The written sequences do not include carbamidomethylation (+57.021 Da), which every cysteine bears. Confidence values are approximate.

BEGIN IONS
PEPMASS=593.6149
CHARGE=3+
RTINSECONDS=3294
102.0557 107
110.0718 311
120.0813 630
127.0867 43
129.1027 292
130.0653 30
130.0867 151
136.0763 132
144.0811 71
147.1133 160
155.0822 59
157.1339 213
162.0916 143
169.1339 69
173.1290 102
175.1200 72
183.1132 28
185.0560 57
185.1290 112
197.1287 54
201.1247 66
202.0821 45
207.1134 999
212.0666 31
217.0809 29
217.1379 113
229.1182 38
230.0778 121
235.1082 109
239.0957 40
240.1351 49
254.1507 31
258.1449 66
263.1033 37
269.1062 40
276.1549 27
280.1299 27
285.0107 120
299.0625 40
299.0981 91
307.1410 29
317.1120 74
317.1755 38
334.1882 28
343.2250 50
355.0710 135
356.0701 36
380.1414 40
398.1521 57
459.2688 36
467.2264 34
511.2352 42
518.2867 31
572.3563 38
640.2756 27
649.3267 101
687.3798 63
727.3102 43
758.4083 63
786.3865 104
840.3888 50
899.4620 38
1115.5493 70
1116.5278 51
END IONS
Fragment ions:
207.1134 a2
120.0813 imm. F
110.0718 imm. H
129.1027 y1-H2O
147.1133 y1
130.0867 y1-NH3
230.0778 DN internal
235.1082 b2
102.0557 imm. E
786.3865 y6
173.1290 SL-CO internal
649.3267 y5
299.0981 DNS-H2O internal
317.1120 DNS internal
1115.5493 y9
201.1247 SL internal
258.1449 y2-H2O
398.1521 HME internal
202.0821 NS internal
511.2352 ELHM internal
269.1062 HM internal
380.1414 HME-H2O internal
899.4620 y7
263.1033 FD internal
467.2264 SELH internal
518.2867 y4
217.0809 SE internal
183.1132 SL-H2O internal
276.1549 y2
Sequence: SFDNSLSELHMELEK
Match confidence: secure
Not ruled out: nothing close
Chemical formula: C76H119N19O28S
Precursor error: +2.0 ppm
Intensity explained: 64%
Bonds covered: 8 of 14
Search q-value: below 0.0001
Protein match: Ferredoxin (HMPREF9195_00254, A0AA87NU58)
Position in protein: 100-114
Neutral mass: 1777.823 Da
Residues the ladder does not order: S1-F2, D3-L6, S7-E8, E12-L13

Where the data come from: The sample: material: cell pellet. Proteins were subjected to digestion with trypsin. Measurements were performed with Q Exactive as the instrument.